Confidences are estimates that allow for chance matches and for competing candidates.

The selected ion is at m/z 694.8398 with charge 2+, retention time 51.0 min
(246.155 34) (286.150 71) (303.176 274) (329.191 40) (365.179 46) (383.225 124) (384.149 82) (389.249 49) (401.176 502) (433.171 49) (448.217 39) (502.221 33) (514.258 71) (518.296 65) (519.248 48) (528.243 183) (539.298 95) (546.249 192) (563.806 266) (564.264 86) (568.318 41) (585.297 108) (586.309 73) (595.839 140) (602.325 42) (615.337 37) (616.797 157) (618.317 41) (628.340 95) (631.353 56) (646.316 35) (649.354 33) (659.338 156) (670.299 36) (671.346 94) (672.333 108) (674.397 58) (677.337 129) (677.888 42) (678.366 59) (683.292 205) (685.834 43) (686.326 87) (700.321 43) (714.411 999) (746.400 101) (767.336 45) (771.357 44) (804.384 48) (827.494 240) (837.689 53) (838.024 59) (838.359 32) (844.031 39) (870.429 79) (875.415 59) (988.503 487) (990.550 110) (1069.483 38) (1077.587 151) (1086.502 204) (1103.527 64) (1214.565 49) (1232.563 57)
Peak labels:
y3 303.176
y5 519.248
y6 618.317
y8 804.384
y9 875.415
y10 988.503
y11 1103.527
y12 1232.563
y12^2+ 616.797
b2 286.150
b3 401.176
b4 514.258
b5 585.297
b6 700.321
b7 771.357
b8 870.429
b10 1086.502
b12 1214.565
y5-17 502.221
y7-18 671.346
y7-17 672.333
b3-17 384.149
b6-17 683.292
b10-17 1069.483
precursor-18^2+ 685.834
precursor-17^2+ 686.326
Assignment: REDLADAVSEAGR, near certain
Modified residues: none
Chemical formula: C55H93N19O23
Calculated monoisotopic mass: 1387.6692 Da
Mass error: -3.0 ppm
Bond coverage: 10 of 12
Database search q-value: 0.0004
Neutral mass: 1387.665 Da

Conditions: The proteins were cleaved with trypsin. The measurements used LTQ Orbitrap Velos as the mass spectrometer and CID for fragmentation.